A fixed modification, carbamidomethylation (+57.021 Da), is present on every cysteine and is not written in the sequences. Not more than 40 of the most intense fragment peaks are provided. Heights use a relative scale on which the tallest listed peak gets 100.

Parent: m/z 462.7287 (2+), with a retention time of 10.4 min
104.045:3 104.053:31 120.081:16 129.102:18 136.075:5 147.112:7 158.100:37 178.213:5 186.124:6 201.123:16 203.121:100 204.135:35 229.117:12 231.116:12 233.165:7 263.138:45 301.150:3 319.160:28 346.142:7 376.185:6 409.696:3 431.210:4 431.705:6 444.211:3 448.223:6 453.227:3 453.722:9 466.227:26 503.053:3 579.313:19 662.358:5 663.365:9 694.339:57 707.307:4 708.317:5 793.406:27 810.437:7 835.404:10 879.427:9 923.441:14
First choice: MVDIFDGK
Posterior probability: 0.99
Modified residues: none; Formula: C41H65N9O13S; Calculated mass: 923.4423 Da; Mass error: +0.6 ppm; Intensity explained: 71%; Bonds covered: 7 of 7
Peak identities: 147.112 is y1, 204.135 is y2, 319.160 is y3, 466.227 is y4, 579.313 is y5, 694.339 is y6, 793.406 is y7, 231.116 is b2, 346.142 is b3, 129.102 is y1-H2O, 186.124 is y2-H2O, 301.150 is y3-H2O, 448.223 is y4-H2O, 203.121 is a2, 453.722 is precursor-H2O 2+, 201.123 is int. DI-CO, 229.117 is int. DI, 376.185 is int. DIF, 104.053 is Imm-M, 120.081 is Imm-F

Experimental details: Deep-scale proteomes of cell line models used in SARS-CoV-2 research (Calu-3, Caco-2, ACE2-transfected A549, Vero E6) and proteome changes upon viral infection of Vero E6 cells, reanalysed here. Proteins were subjected to digestion with trypsin. Instrument: Orbitrap Fusion Lumos.